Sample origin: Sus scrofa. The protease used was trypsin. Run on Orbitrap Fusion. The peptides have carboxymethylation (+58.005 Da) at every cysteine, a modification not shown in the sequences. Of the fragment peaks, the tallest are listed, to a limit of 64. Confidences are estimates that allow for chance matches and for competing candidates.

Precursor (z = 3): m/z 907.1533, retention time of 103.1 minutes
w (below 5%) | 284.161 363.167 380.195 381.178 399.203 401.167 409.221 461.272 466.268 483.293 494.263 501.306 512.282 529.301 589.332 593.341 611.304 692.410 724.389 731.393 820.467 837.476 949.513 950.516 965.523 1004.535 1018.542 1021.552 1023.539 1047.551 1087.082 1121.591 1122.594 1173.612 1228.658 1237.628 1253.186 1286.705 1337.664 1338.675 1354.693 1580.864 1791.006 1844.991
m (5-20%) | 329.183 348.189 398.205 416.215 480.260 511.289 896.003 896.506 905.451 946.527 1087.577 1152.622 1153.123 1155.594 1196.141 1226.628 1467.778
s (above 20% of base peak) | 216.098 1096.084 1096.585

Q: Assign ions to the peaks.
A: y3 348.189 | y4 461.272 | y5 589.332 | y8 905.451 | y9 1018.542 | y10 1155.594 | y11 1226.628 | y12 1354.693 | y13 1467.778 | y14 1580.864 | y16 1791.006 | y16²⁺ 896.003 | y17²⁺ 946.527 | y19²⁺ 1047.551 | y20²⁺ 1096.084 | y21²⁺ 1152.622 | y22²⁺ 1196.141 | b2 216.098 | b3 329.183 | b4 416.215 | b5 529.301 | y12-NH3 1337.664 | y20-H2O²⁺ 1087.082 | y20-NH3²⁺ 1087.577 | b4-H2O 398.205 | b5-H2O 511.289 | b11-H2O 1121.591 | a5 501.306 | PSDT internal 401.167 | PSDTPL internal 611.304 | y16²⁺+i 896.506 | y20²⁺+i 1096.585 | y21²⁺+i 1153.123 | y12-NH3+i 1338.675

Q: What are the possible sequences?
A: TNISLPSDTPLILQAHINAMQISNK 99%